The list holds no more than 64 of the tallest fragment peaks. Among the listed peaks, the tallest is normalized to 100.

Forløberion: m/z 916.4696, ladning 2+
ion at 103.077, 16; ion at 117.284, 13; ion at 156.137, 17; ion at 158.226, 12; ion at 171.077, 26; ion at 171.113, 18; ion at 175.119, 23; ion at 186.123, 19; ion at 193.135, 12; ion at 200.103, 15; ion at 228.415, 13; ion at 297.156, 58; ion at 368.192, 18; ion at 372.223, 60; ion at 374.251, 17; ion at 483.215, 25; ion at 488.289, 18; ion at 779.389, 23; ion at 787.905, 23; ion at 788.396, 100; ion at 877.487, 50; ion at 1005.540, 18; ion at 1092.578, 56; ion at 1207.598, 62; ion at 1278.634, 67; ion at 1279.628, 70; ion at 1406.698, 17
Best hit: GLSPAQADSQFLENAKR
Match probability: 0.99
Chemical formula: C78H126N24O27
Theoretical neutral mass: 1830.9224 Da
Precursor mass error: +1.2 ppm
Bond coverage: 11 of 16
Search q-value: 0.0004
Source protein: Band 4.1-like protein 2 (EPB41L2, O43491)
Taxon: Homo sapiens
Precursor neutral mass: 1830.925 Da
Annotation: {"y11 isotope": 1279.628, "y11": 1278.634, "y10": 1207.598, "int(PAQ)": 297.156, "y9": 1092.578, "y7": 877.487, "int(PAQAD)": 483.215, "y14++": 787.905, "y1": 175.119, "y14-NH3++": 779.389, "y4": 488.289, "int(PAQA)": 368.192, "b2": 171.113, "y8": 1005.540, "y12": 1406.698, "y3": 374.251, "int(AQ)": 200.103}

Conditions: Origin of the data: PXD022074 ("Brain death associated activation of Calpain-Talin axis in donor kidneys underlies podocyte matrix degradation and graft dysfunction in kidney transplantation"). The analysed material came from Homo sapiens. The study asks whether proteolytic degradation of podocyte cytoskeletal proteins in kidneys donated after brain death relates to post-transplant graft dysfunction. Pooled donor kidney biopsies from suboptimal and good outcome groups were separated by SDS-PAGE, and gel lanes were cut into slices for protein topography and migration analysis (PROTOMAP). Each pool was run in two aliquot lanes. The sample: run type: fraction series; material: kidney cortex biopsy, pooled; fraction: gel slice 06. Peptides were generated by digestion with trypsin. The peptides were measured on Q Exactive HF.